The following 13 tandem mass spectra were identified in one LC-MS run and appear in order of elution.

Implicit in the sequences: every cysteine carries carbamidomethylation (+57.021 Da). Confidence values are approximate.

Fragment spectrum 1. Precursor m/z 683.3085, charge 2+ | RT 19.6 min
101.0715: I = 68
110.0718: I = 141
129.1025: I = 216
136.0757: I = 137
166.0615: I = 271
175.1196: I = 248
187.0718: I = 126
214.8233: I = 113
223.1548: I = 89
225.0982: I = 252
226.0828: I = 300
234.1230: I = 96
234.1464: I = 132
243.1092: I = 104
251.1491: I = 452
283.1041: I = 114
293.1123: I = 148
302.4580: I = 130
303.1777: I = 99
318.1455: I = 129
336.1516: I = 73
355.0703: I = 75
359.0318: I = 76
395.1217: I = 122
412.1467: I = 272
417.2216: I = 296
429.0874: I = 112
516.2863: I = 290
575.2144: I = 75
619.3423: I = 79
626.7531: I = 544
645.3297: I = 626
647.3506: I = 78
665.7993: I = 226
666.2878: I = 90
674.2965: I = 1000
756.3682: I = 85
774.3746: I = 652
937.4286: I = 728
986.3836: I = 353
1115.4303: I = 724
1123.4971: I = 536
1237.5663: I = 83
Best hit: QNGEYEEVNQR, 99%
Monoisotopic mass: 1364.5957 Da
Bond coverage: 9 of 10
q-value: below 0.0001
Protein match: Protein tilB homolog (100118264, A0A7M7LJ51)
Residues: 266-276
Fragment matches:
p-H2O^2: 674.2965
y(7): 937.4286
y(6): 774.3746
y(5): 645.3297
y(9): 1123.4971
b(2)-NH3: 226.0828
y(3): 417.2216
y(4): 516.2863
b(4)-NH3: 412.1467
b(2)-H2O: 225.0982
y(1): 175.1196
internal EY: 293.1123
immonium Y: 136.0757
internal GE: 187.0718
b(3)-NH3: 283.1041
b(2): 243.1092
y(2): 303.1777
y(6)-H2O: 756.3682
y(10): 1237.5663
b(5)-NH3: 575.2144
a(1): 101.0715

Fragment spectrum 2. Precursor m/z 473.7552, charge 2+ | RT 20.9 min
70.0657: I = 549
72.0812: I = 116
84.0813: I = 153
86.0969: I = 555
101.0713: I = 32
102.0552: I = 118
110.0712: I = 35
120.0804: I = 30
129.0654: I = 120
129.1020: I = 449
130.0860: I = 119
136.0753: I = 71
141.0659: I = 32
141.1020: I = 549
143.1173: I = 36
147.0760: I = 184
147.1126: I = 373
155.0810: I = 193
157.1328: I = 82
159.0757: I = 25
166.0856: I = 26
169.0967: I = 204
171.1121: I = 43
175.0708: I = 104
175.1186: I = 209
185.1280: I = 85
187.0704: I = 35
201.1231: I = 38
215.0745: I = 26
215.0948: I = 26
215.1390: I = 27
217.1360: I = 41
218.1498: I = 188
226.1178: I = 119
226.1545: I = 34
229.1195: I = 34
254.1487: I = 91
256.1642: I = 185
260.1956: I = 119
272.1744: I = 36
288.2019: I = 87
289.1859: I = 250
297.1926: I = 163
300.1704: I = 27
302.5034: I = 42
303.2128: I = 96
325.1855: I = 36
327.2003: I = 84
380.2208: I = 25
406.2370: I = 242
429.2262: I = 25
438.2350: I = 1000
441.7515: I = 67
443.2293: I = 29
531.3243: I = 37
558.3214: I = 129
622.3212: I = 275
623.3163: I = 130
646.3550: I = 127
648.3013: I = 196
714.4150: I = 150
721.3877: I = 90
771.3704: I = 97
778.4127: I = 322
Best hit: APGVSQM(ox)LK, 99%
Monoisotopic mass: 945.4954 Da
Bond coverage: 6 of 8
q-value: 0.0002
Protein match: T-complex protein 1 subunit theta (100116313, A0A7M7J578)
Residues: 8-16
Fragment matches:
y(8)^2: 438.2350
immonium L/I: 86.0969
a(2): 141.1020
immonium P: 70.0657
y(1)-H2O: 129.1020
y(1): 147.1126
y(7): 778.4127
y(5): 622.3212
y(8)-CH4SO^2: 406.2370
b(2): 169.0967
internal PG: 155.0810
a(4): 297.1926
immonium K-NH3: 84.0813
y(7)-CH4SO: 714.4150
b(7)-CH4SO: 623.3163
y(5)-CH4SO: 558.3214
y(1)-NH3: 130.0860
y(2): 260.1956
b(3): 226.1178
immonium V: 72.0812
internal PGV: 254.1487
y(6): 721.3877
p-CH4SO^2: 441.7515
b(4): 325.1855
immonium Q: 101.0713
y(8)-H2O^2: 429.2262

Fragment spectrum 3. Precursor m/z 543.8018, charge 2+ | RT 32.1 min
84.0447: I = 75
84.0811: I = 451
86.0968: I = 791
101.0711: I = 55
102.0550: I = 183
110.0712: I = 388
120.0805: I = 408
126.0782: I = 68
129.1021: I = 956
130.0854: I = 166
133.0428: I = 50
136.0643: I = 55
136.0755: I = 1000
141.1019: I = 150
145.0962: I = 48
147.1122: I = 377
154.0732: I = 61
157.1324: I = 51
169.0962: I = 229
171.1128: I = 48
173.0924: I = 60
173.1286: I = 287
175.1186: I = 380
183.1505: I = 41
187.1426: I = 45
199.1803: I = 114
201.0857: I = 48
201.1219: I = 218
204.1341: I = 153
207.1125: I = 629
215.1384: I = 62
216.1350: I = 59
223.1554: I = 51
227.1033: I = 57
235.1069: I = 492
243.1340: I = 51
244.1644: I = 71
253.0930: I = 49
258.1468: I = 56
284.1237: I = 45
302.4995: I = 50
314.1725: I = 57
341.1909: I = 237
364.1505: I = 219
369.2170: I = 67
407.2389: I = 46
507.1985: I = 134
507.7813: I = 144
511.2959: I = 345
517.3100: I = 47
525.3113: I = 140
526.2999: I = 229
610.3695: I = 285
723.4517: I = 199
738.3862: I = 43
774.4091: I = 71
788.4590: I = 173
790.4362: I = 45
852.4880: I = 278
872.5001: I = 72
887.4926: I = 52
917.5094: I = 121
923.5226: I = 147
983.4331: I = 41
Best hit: YAELVGIHGK, 99%
Monoisotopic mass: 1085.5869 Da
Bond coverage: 8 of 9
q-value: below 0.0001
Protein match: Ubiquitin-like domain-containing protein (A0A7M7T9E3)
Residues: 398-407
Fragment matches:
immonium Y: 136.0755
y(1)-H2O: 129.1021
immonium L/I: 86.0968
a(2): 207.1125
b(2): 235.1069
immonium K-NH3: 84.0811
immonium H: 110.0712
y(1): 147.1122
y(5): 511.2959
y(6): 610.3695
y(8): 852.4880
y(3): 341.1909
b(3): 364.1505
y(7): 723.4517
immonium E: 102.0550
y(1)-NH3: 130.0854
y(2): 204.1341
y(9): 923.5226
immonium E-H2O: 84.0447
internal EL-CO: 215.1384
internal AE-CO: 173.0924
internal AEL: 314.1725
internal EL: 243.1340
internal GI: 171.1128
internal AE: 201.0857
internal VGIH: 407.2389

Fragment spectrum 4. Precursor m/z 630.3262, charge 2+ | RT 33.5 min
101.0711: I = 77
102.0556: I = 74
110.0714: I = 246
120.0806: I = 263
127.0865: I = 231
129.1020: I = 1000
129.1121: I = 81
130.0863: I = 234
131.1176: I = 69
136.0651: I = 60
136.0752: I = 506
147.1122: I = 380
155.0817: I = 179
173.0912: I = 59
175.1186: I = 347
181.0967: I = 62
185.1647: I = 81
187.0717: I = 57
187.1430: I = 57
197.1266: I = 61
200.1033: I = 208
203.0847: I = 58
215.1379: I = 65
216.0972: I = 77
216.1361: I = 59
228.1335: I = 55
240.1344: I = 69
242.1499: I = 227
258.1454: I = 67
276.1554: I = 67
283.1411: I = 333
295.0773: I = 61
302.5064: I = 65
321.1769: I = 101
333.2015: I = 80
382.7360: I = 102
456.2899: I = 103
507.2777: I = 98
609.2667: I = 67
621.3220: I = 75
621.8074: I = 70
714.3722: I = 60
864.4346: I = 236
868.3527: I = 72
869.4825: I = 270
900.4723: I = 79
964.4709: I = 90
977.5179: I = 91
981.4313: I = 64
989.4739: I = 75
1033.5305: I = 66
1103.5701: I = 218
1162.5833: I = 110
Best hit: PGQLEEVSVSSK, 99%
Monoisotopic mass: 1258.6405 Da
Bond coverage: 7 of 11
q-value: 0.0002
Protein match: peptide-methionine (S)-S-oxide reductase (A0A7M7Q0Q4)
Residues: 2-13
Fragment matches:
y(1)-H2O: 129.1020
y(1): 147.1122
b(3): 283.1411
y(8): 864.4346
y(1)-NH3: 130.0863
a(2): 127.0865
b(2): 155.0817
y(11): 1162.5833
y(3): 321.1769
y(5): 507.2777
y(9): 977.5179
immonium Q: 101.0711
p-H2O^2: 621.3220
immonium E: 102.0556
p-NH3^2: 621.8074
y(2)-H2O: 216.1361

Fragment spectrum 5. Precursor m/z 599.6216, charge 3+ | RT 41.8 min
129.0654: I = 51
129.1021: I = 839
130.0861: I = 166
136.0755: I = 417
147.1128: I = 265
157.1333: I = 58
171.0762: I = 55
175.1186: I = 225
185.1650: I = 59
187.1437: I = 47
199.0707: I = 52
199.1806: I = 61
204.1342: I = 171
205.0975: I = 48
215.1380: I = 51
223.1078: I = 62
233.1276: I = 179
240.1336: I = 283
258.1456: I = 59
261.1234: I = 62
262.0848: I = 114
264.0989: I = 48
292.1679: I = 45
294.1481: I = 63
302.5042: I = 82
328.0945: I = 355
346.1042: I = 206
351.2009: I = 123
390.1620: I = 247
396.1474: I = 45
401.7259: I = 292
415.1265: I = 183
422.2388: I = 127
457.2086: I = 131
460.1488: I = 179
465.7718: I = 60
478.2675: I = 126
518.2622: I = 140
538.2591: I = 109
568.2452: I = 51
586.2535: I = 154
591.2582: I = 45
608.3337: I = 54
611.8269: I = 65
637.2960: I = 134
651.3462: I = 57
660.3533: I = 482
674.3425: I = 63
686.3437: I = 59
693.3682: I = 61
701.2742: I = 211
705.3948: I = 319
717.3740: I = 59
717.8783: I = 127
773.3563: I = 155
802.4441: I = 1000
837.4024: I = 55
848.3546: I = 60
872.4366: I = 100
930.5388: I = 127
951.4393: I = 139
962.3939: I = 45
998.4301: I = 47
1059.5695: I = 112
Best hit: ESM(ox)NPYEKPPSVAFGK, 99%
Monoisotopic mass: 1795.8451 Da
Bond coverage: 11 of 15
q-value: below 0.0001
Protein match: Sodium/potassium-transporting ATPase subunit beta-2 (100120574, A0A7M7G5J6)
Residues: 13-28
Fragment matches:
y(8): 802.4441
y(1)-H2O: 129.1021
y(12)^2: 660.3533
immonium Y: 136.0755
y(7): 705.3948
y(8)^2: 401.7259
internal EK-H2O: 240.1336
y(1): 147.1128
internal PYE: 390.1620
b(3)-H2O: 346.1042
internal PY-CO: 233.1276
b(4)-H2O: 460.1488
y(2): 204.1342
y(1)-NH3: 130.0861
b(10)-H2O^2: 586.2535
internal PYEK: 518.2622
y(9): 930.5388
y(4): 422.2388
y(3): 351.2009
internal M(ox)N: 262.0848
y(11)^2: 611.8269
internal PY: 261.1234
y(9)^2: 465.7718
internal EK: 258.1456
y(13)^2: 717.3740
y(12)-H2O^2: 651.3462
y(6): 608.3337
b(2)-H2O: 199.0707
internal FG: 205.0975

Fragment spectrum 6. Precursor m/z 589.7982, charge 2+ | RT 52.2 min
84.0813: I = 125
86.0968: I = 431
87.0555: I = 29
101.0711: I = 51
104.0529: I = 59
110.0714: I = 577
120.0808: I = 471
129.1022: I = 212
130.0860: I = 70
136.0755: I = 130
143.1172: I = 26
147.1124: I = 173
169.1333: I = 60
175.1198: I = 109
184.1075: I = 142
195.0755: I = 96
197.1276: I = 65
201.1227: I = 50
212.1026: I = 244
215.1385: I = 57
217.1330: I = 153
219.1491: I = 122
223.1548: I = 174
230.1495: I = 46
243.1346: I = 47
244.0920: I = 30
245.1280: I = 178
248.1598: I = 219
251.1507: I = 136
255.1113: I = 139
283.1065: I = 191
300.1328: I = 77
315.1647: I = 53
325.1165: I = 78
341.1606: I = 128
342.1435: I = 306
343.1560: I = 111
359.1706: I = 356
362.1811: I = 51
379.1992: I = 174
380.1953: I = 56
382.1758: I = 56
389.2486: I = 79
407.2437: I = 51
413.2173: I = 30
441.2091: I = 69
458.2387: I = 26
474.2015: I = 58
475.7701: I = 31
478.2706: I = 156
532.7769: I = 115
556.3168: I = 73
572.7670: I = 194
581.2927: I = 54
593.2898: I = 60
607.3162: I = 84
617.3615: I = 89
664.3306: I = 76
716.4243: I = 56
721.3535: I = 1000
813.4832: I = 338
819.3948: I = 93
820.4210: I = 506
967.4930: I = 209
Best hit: NPFVGADVMTK, 99%
Monoisotopic mass: 1177.5801 Da
Bond coverage: 10 of 10
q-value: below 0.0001
Protein match: Stress-induced-phosphoprotein 1 (100119701, A0A7M7G5E0)
Residues: 133-143
Fragment matches:
y(7): 721.3535
y(8): 820.4210
immonium F: 120.0808
b(3): 359.1706
b(3)-NH3: 342.1435
b(2): 212.1026
y(2): 248.1598
y(1)-H2O: 129.1022
y(9): 967.4930
internal PF: 245.1280
y(3): 379.1992
y(1): 147.1124
y(4): 478.2706
internal PF-CO: 217.1330
a(2): 184.1075
b(3)-H2O: 341.1606
immonium K-NH3: 84.0813
y(10)^2: 532.7769
b(2)-NH3: 195.0755
y(6): 664.3306
y(1)-NH3: 130.0860
b(4)-NH3: 441.2091
y(5): 593.2898
immonium M: 104.0529
y(2)-H2O: 230.1495
internal GAD: 244.0920
a(1): 87.0555
b(4): 458.2387
Probable second peptide in the scan: HLEINPDHPVIDTLR (3+, m/z 590.32): y(1) 175.1198, b(2) 251.1507, y(3) 389.2486, b(5) 607.3162, y(5) 617.3615, y(6) 716.4243, y(7) 813.4832, b(7) 819.3948

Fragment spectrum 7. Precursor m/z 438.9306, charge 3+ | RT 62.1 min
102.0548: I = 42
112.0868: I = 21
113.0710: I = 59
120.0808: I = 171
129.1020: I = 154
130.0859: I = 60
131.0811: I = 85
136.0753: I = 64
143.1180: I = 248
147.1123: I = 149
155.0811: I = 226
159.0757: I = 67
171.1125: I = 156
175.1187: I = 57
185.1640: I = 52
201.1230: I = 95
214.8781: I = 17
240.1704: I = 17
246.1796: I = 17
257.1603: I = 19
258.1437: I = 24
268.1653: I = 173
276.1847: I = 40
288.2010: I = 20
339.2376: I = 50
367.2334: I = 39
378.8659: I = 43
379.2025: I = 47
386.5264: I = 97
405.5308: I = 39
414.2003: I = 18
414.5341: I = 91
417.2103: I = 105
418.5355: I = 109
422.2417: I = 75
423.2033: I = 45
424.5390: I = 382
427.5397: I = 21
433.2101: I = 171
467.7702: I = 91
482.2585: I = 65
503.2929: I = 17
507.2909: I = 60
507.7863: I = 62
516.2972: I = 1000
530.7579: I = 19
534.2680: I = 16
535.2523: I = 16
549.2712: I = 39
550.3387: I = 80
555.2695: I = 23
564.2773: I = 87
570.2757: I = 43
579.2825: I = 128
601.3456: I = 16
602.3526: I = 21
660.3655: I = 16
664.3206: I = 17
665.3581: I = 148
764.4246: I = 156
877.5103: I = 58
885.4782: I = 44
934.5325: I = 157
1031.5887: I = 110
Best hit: IGIPGLVDKFQK, 99%
Monoisotopic mass: 1313.7707 Da
Bond coverage: 10 of 11
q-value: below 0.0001
Protein match: ATP synthase subunit d, mitochondrial (100120253, A0A7M6UVL4)
Residues: 60-71
Fragment matches:
y(9)^2: 516.2972
a(2): 143.1180
internal PG: 155.0811
internal GIP: 268.1653
immonium F: 120.0808
y(8): 934.5325
y(6): 764.4246
b(2): 171.1125
y(1)-H2O: 129.1020
y(1): 147.1123
y(5): 665.3581
y(9): 1031.5887
y(8)^2: 467.7702
y(4): 550.3387
y(3): 422.2417
internal PGLVD: 482.2585
y(9)-NH3^2: 507.7863
y(1)-NH3: 130.0859
y(9)-H2O^2: 507.2909
y(7): 877.5103
internal PGLV: 367.2334
y(2)-NH3: 258.1437
y(2)-H2O: 257.1603
y(11)^2: 601.3456

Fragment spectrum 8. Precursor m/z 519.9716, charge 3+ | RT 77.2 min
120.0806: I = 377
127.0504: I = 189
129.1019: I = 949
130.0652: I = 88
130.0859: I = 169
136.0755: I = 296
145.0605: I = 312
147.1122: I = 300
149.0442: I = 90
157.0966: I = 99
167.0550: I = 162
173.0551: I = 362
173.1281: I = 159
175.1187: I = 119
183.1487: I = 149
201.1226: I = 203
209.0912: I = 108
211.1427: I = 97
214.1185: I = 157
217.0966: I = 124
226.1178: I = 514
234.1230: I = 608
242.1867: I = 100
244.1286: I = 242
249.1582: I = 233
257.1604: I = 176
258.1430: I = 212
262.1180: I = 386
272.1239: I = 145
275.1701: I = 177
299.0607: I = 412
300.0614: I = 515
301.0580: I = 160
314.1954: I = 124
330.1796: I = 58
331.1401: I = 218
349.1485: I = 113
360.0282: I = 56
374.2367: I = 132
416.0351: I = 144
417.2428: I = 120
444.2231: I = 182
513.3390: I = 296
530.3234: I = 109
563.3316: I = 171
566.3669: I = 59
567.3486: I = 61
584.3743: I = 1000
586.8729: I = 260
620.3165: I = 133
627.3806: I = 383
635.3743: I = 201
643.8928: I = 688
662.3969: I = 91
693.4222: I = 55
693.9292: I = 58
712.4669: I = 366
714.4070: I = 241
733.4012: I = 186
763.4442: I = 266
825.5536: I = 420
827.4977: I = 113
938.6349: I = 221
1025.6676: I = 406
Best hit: DGVNFSLLKPLVQK, 99%
Monoisotopic mass: 1556.8926 Da
Bond coverage: 11 of 13
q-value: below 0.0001
Fragment matches:
y(5): 584.3743
y(1)-H2O: 129.1019
y(11)^2: 643.8928
internal NF-CO: 234.1230
y(7): 825.5536
y(9): 1025.6676
internal NF: 262.1180
immonium F: 120.0806
y(6): 712.4669
b(2): 173.0551
a(2): 145.0605
y(1): 147.1122
y(9)^2: 513.3390
y(10)^2: 586.8729
a(3): 244.1286
y(8): 938.6349
internal NFS-H2O: 331.1401
y(2)-NH3: 258.1430
internal SL: 201.1226
y(11)-NH3^2: 635.3743
y(2): 275.1701
y(2)-H2O: 257.1604
y(1)-NH3: 130.0859
internal SL-CO: 173.1281
internal VN: 214.1185
internal PL-CO: 183.1487
b(3): 272.1239
y(3): 374.2367
internal NFS: 349.1485
internal LK: 242.1867
internal GV: 157.0966
internal PL: 211.1427
y(5)-NH3: 567.3486
y(12)^2 13C: 693.9292
y(12)^2: 693.4222
Probable second peptide in the scan: KFNMVIISPILER (3+, m/z 520.64): y(1) 175.1187, y(3) 417.2428, y(4) 530.3234, b(5) 620.3165, y(5) 627.3806, y(6) 714.4070, b(6) 733.4012, y(7) 827.4977

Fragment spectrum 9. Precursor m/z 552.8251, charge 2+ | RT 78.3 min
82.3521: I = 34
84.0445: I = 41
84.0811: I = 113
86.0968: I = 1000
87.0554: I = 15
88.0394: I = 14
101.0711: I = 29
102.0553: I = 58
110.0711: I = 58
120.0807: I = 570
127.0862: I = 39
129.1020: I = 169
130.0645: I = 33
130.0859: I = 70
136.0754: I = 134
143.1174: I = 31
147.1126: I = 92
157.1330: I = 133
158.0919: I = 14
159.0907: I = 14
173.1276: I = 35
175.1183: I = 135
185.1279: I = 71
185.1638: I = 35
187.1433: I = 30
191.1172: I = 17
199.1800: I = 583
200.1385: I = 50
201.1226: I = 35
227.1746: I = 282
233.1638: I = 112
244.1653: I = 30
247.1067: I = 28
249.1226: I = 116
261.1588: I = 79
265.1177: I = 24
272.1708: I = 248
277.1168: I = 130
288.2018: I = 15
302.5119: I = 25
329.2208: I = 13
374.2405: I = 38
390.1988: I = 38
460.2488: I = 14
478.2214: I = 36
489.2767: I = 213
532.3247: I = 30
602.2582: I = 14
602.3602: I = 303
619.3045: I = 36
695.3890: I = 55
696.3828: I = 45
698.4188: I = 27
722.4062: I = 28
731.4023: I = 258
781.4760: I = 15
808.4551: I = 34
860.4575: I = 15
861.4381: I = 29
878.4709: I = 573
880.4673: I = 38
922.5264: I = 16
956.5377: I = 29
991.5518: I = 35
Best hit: LLFEISNLR, 90% or LIFEISNLR, 5%
Mass alone cannot separate the I and L versions.
Monoisotopic mass: 1103.6339 Da
Bond coverage: 7 of 8
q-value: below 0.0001
Fragment matches under the best match:
immonium L/I: 86.0968
a(2): 199.1800
y(7): 878.4709
immonium F: 120.0807
y(5): 602.3602
b(2): 227.1746
y(6): 731.4023
y(4): 489.2767
y(1): 175.1183
internal FE: 277.1168
internal FE-CO: 249.1226
internal LF-CO: 233.1638
internal LF: 261.1588
immonium E: 102.0553
immonium E-H2O: 84.0445
internal LFE: 390.1988
b(3): 374.2405
internal IS-CO: 173.1276
y(8): 991.5518
internal IS: 201.1226
y(7)-NH3: 861.4381
immonium N: 87.0554
y(2): 288.2018
y(7)-H2O: 860.4575
y(1)-NH3: 158.0919

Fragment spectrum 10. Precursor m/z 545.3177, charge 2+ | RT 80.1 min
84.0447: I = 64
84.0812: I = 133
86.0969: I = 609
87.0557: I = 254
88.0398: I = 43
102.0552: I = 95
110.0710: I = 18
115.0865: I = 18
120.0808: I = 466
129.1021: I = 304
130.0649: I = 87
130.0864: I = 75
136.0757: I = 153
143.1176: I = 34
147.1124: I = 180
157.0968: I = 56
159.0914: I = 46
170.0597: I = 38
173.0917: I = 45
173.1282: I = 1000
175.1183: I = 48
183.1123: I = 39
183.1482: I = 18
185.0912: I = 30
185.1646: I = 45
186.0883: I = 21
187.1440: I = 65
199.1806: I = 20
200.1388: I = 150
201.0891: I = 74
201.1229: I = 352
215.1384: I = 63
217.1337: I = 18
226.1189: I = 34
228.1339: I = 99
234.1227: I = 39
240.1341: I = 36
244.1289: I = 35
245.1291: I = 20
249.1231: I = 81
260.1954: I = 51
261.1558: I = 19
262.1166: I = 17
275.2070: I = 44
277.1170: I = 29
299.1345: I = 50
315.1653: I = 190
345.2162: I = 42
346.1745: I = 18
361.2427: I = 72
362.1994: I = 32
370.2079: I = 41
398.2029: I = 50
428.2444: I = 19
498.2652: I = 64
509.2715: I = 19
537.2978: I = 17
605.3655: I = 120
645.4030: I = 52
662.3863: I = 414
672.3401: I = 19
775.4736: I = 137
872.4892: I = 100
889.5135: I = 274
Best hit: SLNLGPFTIK, 99%
Monoisotopic mass: 1088.6230 Da
Bond coverage: 7 of 9
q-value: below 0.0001
Protein match: histidine--tRNA ligase (100121501, A0A7M7Q843)
Residues: 312-321
Fragment matches:
a(2): 173.1282
immonium L/I: 86.0969
immonium F: 120.0808
y(6): 662.3863
b(2): 201.1229
y(1)-H2O: 129.1021
y(8): 889.5135
immonium N: 87.0557
b(3): 315.1653
y(1): 147.1124
internal LN-CO: 200.1388
y(7): 775.4736
immonium K-NH3: 84.0812
y(5): 605.3655
y(8)-NH3: 872.4892
internal LN: 228.1339
internal FT: 249.1231
y(1)-NH3: 130.0864
y(3): 361.2427
internal TI-CO: 187.1440
internal TI: 215.1384
y(2): 260.1954
b(2)-H2O: 183.1123
internal PF: 245.1291
b(4): 428.2444
internal PFT: 346.1745
internal PF-CO: 217.1337

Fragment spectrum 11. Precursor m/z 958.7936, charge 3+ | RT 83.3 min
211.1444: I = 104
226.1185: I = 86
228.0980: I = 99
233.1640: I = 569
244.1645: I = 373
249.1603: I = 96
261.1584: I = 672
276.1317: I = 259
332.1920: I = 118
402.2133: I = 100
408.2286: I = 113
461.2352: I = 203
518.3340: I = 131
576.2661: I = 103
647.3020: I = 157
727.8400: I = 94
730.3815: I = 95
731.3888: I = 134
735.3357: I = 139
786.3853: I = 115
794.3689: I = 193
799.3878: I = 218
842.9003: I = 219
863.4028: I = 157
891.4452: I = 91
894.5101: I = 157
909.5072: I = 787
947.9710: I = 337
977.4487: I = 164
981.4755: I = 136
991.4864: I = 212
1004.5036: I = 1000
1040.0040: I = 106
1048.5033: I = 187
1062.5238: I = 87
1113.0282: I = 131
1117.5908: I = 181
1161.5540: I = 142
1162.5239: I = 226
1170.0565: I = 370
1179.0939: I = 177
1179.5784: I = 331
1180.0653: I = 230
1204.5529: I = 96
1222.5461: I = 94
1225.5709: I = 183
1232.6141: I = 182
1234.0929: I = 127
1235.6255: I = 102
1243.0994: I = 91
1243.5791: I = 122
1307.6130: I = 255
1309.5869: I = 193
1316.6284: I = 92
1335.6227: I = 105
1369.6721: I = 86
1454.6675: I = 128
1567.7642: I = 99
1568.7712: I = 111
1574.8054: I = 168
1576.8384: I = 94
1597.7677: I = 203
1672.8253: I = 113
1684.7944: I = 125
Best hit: LFFQNENSPISPMHDIPLFADEANK, 99%
Monoisotopic mass: 2873.3694 Da
Bond coverage: 19 of 24
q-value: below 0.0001
Protein match: Inorganic pyrophosphatase (100120530, A0A7M7Q2M4)
Residues: 72-96
Fragment matches:
y(9): 1004.5036
b(2): 261.1584
a(2): 233.1640
y(21)^2: 1170.0565
y(17)^2: 947.9710
internal FQ: 276.1317
b(23)^2: 1307.6130
y(15)^2: 842.9003
y(14)^2: 799.3878
y(18)^2: 991.4864
y(4): 461.2352
y(14): 1597.7677
y(7): 794.3689
y(19)^2: 1048.5033
y(22)-NH3^2: 1225.5709
y(11): 1232.6141
y(10): 1117.5908
y(6): 647.3020
y(21)-NH3^2: 1161.5540
y(20)^2: 1113.0282
y(22)^2: 1234.0929
y(15): 1684.7944
y(3): 332.1920
b(3): 408.2286
y(19)-NH3^2: 1040.0040
internal PI: 211.1444
y(5): 576.2661
y(12): 1369.6721

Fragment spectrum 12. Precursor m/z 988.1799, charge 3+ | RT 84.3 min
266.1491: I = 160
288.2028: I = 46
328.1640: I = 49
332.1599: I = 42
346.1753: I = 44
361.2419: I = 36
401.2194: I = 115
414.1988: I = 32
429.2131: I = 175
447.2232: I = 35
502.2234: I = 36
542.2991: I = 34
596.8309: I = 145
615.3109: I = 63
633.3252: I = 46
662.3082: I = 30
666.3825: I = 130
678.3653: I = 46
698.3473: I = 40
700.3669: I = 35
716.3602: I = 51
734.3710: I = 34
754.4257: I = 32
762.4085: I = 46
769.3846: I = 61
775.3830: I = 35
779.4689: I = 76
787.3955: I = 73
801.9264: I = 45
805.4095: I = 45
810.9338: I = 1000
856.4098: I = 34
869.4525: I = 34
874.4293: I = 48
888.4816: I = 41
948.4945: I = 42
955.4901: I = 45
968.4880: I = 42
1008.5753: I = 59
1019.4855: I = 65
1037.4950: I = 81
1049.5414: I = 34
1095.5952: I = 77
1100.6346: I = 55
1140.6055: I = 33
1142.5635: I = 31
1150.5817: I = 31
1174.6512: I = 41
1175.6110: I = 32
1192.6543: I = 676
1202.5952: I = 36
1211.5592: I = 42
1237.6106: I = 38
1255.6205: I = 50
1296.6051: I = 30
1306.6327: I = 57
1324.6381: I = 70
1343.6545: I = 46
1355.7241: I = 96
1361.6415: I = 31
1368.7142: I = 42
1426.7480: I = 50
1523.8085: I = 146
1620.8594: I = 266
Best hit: SSPFTLTASYSSLPPAYPSTQIGTFTIK, 90%
Monoisotopic mass: 2961.5012 Da
Bond coverage: 13 of 27
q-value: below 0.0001
Fragment matches:
y(15)^2: 810.9338
y(11): 1192.6543
y(15): 1620.8594
internal PPAY: 429.2131
internal PPA: 266.1491
y(14): 1523.8085
y(11)^2: 596.8309
y(6): 666.3825
y(12): 1355.7241
b(10)-H2O: 1037.4950
y(10): 1095.5952
y(7): 779.4689
b(8)-H2O: 787.3955
b(13)-H2O: 1324.6381
b(6)-H2O: 615.3109
y(9): 1008.5753
b(7)-H2O: 716.3602
y(13): 1426.7480
internal PFT-H2O: 328.1640
b(9)-H2O: 874.4293
y(12)^2: 678.3653
y(14)^2: 762.4085
b(6): 633.3252
b(8): 805.4095
y(15)-H2O^2: 801.9264
internal PFT: 346.1753
b(12)-H2O: 1211.5592
internal SPF: 332.1599
y(11)-H2O: 1174.6512
b(5)-H2O: 502.2234
y(3): 361.2419
b(7): 734.3710
internal PSTQ: 414.1988

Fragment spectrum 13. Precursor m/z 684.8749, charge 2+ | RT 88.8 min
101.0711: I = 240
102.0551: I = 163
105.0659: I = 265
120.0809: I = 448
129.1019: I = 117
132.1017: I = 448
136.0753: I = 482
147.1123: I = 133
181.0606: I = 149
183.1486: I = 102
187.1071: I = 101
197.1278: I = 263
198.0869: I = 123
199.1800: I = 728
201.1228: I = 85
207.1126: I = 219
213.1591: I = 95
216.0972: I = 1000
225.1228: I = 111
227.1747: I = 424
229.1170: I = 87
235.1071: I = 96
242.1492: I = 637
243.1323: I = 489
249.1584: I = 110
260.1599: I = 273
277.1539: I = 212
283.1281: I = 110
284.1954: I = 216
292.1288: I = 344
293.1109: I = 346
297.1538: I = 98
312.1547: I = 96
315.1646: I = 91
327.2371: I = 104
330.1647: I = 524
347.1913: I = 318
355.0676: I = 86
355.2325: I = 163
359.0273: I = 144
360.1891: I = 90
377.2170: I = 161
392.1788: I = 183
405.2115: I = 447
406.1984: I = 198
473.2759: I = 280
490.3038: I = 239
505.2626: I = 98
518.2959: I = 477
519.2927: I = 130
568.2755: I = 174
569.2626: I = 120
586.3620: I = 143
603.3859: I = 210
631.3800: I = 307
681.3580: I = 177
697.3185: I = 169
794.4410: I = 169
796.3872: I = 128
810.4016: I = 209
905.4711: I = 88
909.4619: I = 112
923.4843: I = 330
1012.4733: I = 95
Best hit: LLGAYLYEVSQI, 99%
Monoisotopic mass: 1367.7337 Da
Bond coverage: 10 of 11
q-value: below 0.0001
Protein match: Peptidase M20 dimerisation domain-containing protein (A0A7M7HCK2)
Residues: 466-477
Fragment matches:
a(2): 199.1800
y(2)-H2O: 242.1492
y(3)-NH3: 330.1647
y(2)-NH3: 243.1323
immonium Y: 136.0753
b(5): 518.2959
y(1): 132.1017
internal LGAY: 405.2115
b(2): 227.1747
internal GAY: 292.1288
b(8): 923.4843
y(3): 347.1913
b(6): 631.3800
y(2): 260.1599
immonium Q: 101.0711
a(5): 490.3038
b(3): 284.1954
a(6): 603.3859
internal LYE: 406.1984
internal YEV: 392.1788
b(7): 794.4410
b(4): 355.2325
immonium E: 102.0551
internal YLYE: 569.2626
a(4): 327.2371
internal LYEV: 505.2626
internal VSQ-H2O: 297.1538
internal VSQ: 315.1646
b(8)-H2O: 905.4711

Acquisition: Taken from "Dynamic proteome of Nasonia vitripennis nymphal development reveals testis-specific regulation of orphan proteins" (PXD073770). Sampled organism(s): Nasonia vitripennis. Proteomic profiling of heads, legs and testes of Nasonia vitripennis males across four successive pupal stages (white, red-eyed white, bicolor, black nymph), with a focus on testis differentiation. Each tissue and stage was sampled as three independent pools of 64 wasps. Digestion protease: trypsin. Analysis was carried out on Q Exactive HF.